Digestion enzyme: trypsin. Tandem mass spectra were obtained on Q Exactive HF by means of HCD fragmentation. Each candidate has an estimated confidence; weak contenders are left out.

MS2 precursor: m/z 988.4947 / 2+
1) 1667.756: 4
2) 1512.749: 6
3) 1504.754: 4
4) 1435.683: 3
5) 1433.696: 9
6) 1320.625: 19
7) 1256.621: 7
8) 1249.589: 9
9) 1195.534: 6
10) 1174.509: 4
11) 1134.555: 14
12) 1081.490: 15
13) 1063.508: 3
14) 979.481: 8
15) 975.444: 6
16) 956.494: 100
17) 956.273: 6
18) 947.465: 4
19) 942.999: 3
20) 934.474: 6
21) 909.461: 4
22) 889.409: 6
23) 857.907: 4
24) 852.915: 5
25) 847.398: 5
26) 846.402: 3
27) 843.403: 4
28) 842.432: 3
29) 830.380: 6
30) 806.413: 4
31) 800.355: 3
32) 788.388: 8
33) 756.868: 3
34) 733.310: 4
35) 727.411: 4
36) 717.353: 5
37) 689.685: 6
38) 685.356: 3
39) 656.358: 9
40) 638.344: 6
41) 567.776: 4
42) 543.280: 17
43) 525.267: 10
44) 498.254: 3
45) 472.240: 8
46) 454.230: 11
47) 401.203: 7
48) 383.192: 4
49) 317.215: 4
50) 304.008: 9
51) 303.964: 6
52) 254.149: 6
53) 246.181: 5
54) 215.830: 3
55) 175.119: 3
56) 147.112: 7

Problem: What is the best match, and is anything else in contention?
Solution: ASLEAAIADAEQRGEM(+15.99)AVK 0.99

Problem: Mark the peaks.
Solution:
prec-64^2: 956.49
y12: 1320.63
b6: 543.28
y10: 1134.56
b5-18: 454.23
b6-18: 525.27
y11: 1249.59
b7: 656.36
y13: 1433.70
y15^2: 788.39
prec-18^2: 979.48
b5: 472.24
b4: 401.20
y12-64: 1256.62
y1: 147.11
b7-18: 638.34
y8: 934.47
b15: 1512.75
b16^2: 830.38
b3-18: 254.15
y2: 246.18
y16^2: 852.92
y13^2: 717.35
y3: 317.22
y14: 1504.75
y17^2: 909.46
y10^2: 567.78
b8: 727.41
y7: 806.41
b4-18: 383.19
y9: 1063.51
y13-64^2: 685.36
b15^2: 756.87
b9: 842.43